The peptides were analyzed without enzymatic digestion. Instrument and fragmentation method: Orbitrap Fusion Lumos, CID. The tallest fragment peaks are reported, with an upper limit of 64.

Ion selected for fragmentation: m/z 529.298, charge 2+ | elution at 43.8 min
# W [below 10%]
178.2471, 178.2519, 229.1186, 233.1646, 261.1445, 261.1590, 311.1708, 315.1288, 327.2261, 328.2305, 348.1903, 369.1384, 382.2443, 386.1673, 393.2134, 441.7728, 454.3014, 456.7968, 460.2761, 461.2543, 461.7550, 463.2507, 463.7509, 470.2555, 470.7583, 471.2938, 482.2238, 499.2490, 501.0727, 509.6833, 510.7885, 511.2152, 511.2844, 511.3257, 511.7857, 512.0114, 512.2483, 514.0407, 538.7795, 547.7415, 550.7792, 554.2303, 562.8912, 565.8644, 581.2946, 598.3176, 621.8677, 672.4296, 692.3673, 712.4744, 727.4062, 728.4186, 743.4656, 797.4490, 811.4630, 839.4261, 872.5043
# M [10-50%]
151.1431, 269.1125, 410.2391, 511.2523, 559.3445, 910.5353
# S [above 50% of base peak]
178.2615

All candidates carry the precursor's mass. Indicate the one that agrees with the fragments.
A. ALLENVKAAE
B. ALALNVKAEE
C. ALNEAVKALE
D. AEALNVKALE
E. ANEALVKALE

Answer: E, ANEALVKALE.

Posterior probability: 99%
Labelled peaks:
910.5353,b9
559.3445,y5
672.4296,y6
460.2761,y4
499.2490,b5
743.4656,y7
581.2946,b6-NH3
315.1288,b3
598.3176,b6
797.4490,b8
872.5043,y8
369.1384,b4-NH3
482.2238,b5-NH3
386.1673,b4
261.1445,y2